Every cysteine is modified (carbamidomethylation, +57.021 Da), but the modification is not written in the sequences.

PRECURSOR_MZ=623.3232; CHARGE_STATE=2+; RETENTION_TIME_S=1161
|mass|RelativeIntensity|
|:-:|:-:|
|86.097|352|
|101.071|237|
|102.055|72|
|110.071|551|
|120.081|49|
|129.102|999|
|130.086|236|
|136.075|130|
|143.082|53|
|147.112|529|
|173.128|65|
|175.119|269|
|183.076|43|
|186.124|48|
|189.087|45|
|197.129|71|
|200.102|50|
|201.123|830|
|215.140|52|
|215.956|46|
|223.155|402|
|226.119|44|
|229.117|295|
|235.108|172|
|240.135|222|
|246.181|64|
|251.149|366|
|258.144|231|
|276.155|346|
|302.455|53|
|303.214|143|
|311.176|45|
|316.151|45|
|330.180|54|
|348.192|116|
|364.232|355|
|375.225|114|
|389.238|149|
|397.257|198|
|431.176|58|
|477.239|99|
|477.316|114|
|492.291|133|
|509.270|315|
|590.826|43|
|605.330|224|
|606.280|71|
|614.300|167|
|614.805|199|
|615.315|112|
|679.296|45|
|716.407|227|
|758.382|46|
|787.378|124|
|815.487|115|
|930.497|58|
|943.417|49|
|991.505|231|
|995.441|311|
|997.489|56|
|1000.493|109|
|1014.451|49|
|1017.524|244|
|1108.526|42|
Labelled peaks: 129.102 [y1-H2O], 201.123 [a2], 147.112 [y1], 86.097 [imm(L/I)], 509.270 [y9²⁺], 229.117 [b2], 1017.524 [y9], 130.086 [y1-NH3], 716.407 [y6], 614.805 [p-NH3²⁺], 815.487 [y7], 1000.493 [y9-NH3], 246.181 [y2], 431.176 [b4], 930.497 [y8], 316.151 [b3]
Ranking: {"DLSDVNKNNVK": "99%"}
PTMs: none | Calculated mass: 1244.6361 Da | Cleavages seen: 6 of 10 | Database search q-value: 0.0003 | Observed mass: 1244.632 Da

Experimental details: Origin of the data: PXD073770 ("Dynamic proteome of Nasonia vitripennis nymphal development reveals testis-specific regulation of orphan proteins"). Biological source: Nasonia vitripennis. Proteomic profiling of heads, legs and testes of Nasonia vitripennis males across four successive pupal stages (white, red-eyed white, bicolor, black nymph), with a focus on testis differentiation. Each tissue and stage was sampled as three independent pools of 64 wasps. Enzymatic digestion was performed using trypsin. MS/MS acquired on Q Exactive HF.